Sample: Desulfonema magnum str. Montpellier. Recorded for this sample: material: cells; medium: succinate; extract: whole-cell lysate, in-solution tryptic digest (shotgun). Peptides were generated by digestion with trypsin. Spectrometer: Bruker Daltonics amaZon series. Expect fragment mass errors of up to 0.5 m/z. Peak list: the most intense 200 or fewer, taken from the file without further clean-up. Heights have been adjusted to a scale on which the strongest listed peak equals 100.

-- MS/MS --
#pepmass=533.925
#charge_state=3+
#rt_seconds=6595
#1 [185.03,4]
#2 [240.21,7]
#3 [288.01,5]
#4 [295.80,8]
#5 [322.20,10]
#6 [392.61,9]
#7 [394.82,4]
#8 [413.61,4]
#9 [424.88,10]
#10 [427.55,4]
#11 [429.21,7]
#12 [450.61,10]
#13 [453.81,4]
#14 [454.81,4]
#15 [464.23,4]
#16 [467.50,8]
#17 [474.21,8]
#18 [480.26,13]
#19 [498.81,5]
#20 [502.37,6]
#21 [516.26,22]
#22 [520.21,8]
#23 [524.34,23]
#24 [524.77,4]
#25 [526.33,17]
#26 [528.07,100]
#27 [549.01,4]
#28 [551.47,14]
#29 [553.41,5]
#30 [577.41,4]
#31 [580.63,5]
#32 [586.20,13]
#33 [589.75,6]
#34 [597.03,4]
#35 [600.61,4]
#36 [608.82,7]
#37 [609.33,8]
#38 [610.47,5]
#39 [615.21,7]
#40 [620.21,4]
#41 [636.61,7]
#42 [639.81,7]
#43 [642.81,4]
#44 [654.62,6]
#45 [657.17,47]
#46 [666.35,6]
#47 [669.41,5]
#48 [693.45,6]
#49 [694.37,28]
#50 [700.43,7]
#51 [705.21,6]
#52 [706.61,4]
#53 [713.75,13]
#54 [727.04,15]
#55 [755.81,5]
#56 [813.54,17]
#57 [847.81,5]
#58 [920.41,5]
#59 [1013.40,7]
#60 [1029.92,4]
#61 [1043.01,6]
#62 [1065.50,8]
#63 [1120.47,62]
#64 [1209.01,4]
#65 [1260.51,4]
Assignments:
y2: 322.20
y4: 480.26
b8-H2O++: 516.26
precursor-H2O+++: 528.07
b11++: 639.81
y6: 666.35
b12++: 713.75
y12-H2O++: 727.04
y7: 813.54
b9: 1120.47
Sequences that fit:
- ERLDC[+57.0215]LFDAGTFR [confident]
Calculated mass: 1598.7511 Da
Explained intensity: 39%
Cleavages seen: 5 of 12
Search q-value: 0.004
Source protein: Propionyl-CoA carboxylase beta chain (pccB, A0A975BR10)
Protein's organism: Desulfonema magnum
Residues whose order the peaks leave open: E1-L6, D8-A9, G10-T11